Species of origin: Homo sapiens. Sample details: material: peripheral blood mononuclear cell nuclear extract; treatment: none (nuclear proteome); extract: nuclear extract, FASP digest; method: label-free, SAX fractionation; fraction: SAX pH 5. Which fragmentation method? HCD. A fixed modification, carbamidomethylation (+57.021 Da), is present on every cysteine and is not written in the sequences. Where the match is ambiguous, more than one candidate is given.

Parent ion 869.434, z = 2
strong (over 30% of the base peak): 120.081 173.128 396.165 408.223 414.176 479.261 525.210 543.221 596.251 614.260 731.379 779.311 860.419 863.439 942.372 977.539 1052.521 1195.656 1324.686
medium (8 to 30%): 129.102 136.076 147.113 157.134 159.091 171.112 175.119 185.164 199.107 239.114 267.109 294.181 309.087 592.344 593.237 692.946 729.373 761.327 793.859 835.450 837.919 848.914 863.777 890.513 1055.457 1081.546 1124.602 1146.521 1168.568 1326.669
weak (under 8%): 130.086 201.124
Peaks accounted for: F immonium = 120.081, y1-H2O = 129.102, y1-NH3 = 130.086, y1 = 147.113, int(HE-CO) = 239.114, int(HE) = 267.109, y2 = 294.181, b3-H2O = 396.165, y3 = 408.223, b3 = 414.176, y4 = 479.261, b4-H2O = 525.210, b4 = 543.221, y5 = 592.344, b5-H2O = 596.251, b5 = 614.260, y13(2+) = 731.379, b6 = 761.327, parent-H2O(2+) = 860.419, y8 = 890.513, y9 = 977.539, y10 = 1124.602, b10 = 1146.521, y11 = 1195.656, y12 = 1324.686
Best match: EFHEAFSGQILANFK
Chance of being right: 99%
Mods: none; Order not fixed by the main ion series: E1-F2, G8-I10